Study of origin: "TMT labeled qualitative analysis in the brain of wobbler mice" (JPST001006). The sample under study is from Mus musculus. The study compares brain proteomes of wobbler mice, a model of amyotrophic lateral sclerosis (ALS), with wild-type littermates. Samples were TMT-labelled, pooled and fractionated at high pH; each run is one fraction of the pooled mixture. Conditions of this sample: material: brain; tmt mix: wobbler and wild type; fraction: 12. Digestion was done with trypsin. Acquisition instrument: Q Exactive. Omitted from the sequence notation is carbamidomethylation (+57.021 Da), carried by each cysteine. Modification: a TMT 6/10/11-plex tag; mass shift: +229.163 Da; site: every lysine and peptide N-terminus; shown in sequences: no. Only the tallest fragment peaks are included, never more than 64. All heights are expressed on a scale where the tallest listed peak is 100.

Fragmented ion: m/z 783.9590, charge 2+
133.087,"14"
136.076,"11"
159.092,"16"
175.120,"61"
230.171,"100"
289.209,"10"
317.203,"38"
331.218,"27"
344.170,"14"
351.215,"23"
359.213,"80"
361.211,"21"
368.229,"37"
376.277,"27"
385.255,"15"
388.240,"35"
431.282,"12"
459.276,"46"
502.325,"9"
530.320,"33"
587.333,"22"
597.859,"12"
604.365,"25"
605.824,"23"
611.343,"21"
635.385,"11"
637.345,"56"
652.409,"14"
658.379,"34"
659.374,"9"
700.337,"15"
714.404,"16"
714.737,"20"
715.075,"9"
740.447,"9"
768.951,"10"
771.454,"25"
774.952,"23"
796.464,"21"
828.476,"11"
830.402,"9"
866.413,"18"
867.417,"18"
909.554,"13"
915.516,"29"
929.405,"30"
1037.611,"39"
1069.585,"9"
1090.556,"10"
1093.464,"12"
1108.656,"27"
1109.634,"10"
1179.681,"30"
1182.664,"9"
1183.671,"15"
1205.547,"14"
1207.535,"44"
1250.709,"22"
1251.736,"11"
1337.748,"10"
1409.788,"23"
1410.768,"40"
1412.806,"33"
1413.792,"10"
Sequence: SAAAGALGSPGLPLR (99%)
Chemical formula: C66[13C]4H120N19[15N]O20
Calculated monoisotopic mass: 1565.9092 Da
Precursor mass error: -3.7 ppm
Share of listed intensity explained: 48%
Cleavages seen: 12 of 14
Species: Mus musculus
Neutral mass: 1565.903 Da
Order not shown by the fragments: P10-G11, P13-L14
Peak labels:
133.087,"14" [none]
136.076,"11" [none]
159.092,"16" [none]
175.120,"61" [y1]
230.171,"100" [intact tag]
289.209,"10" [a1]
317.203,"38" [b1]
331.218,"27" [none]
344.170,"14" [none]
351.215,"23" [none]
359.213,"80" [none]
361.211,"21" [none]
368.229,"37" [y3-NH3]
376.277,"27" [none]
385.255,"15" [y3]
388.240,"35" [b2]
431.282,"12" [a3]
459.276,"46" [b3]
502.325,"9" [none]
530.320,"33" [b4]
587.333,"22" [b5]
597.859,"12" [none]
604.365,"25" [none]
605.824,"23" [none]
611.343,"21" [none]
635.385,"11" [y6-NH3]
637.345,"56" [none]
652.409,"14" [y6]
658.379,"34" [b6]
659.374,"9" [none]
700.337,"15" [none]
714.404,"16" [none]
714.737,"20" [none]
715.075,"9" [none]
740.447,"9" [none]
768.951,"10" [none]
771.454,"25" [b7]
774.952,"23" [p-H2O^2+]
796.464,"21" [y8]
828.476,"11" [b8]
830.402,"9" [none]
866.413,"18" [none]
867.417,"18" [none]
909.554,"13" [y9]
915.516,"29" [b9]
929.405,"30" [none]
1037.611,"39" [y11]
1069.585,"9" [b11]
1090.556,"10" [none]
1093.464,"12" [none]
1108.656,"27" [y12]
1109.634,"10" [none]
1179.681,"30" [y13]
1182.664,"9" [b12]
1183.671,"15" [none]
1205.547,"14" [none]
1207.535,"44" [none]
1250.709,"22" [y14]
1251.736,"11" [none]
1337.748,"10" [none]
1409.788,"23" [none]
1410.768,"40" [none]
1412.806,"33" [none]
1413.792,"10" [none]